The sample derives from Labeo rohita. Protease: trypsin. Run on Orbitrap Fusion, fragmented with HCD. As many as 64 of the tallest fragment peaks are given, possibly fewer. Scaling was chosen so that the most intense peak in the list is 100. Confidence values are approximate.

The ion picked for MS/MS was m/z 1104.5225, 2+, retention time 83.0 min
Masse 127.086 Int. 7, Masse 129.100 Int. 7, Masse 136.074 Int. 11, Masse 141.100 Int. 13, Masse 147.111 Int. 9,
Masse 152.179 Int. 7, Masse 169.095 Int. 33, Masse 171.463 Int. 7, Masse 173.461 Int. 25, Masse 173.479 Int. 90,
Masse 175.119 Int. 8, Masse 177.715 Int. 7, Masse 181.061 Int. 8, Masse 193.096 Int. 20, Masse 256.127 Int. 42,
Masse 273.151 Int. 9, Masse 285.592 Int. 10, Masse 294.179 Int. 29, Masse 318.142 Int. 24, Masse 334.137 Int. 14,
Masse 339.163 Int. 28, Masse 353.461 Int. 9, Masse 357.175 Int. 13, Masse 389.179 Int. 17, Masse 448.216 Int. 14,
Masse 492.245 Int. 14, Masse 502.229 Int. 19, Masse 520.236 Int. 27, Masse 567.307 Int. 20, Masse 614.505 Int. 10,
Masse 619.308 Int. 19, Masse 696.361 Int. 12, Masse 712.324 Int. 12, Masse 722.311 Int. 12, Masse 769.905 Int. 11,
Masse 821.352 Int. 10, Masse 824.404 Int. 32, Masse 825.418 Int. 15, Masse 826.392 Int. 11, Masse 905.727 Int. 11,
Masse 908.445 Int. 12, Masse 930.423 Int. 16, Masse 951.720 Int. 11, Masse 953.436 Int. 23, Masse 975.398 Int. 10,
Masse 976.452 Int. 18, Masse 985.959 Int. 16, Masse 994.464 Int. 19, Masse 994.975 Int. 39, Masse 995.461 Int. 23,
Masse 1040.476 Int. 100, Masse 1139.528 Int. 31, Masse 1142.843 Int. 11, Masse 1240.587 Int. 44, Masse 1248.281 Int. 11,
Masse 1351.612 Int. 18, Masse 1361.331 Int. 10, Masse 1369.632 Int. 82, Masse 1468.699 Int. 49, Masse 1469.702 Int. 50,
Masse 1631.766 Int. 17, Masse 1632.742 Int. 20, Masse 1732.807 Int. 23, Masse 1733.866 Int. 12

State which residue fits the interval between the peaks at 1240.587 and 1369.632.
They sit 129.045 apart, and that matches glutamate (E) (residue mass 129.043).

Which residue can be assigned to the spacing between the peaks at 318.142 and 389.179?
Gap of 71.037 observed, consistent with residue mass 71.037 for alanine (A).

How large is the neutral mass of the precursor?
With 1.00728 as the proton mass, (m/z − 1.00728) × 2 = 2207.030 Da.

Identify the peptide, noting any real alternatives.
GYPASTYVETVSEGAESSVFK
Confidence: 0.99

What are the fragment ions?
y10 = 1040.476, y13 = 1369.632, y14 isotope = 1469.702, y14 = 1468.699, y12 = 1240.587, PAS internal = 256.127, PA internal = 169.095, y8 = 824.404, y2 = 294.179, PASTY internal = 520.236, b3 = 318.142, y16 = 1732.807, y9 = 953.436, y5 = 567.307, a2 = 193.096, y19(2+) = 994.464, y13-18 = 1351.612, b4 = 389.179, y15 = 1631.766, y19-17(2+) = 985.959, PA-28 internal = 141.100, PAST internal = 357.175, b7-18 = 722.311, immonium Y = 136.074, y1 = 147.111, y1-18 = 129.100

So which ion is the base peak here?
The peak at m/z 1040.476 belongs to y10, i.e. the last 10 residues (SEGAESSVFK), charge 1+.

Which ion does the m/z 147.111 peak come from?
For m/z 147.111, the assignment is y1: the last residue (K), charge 1+.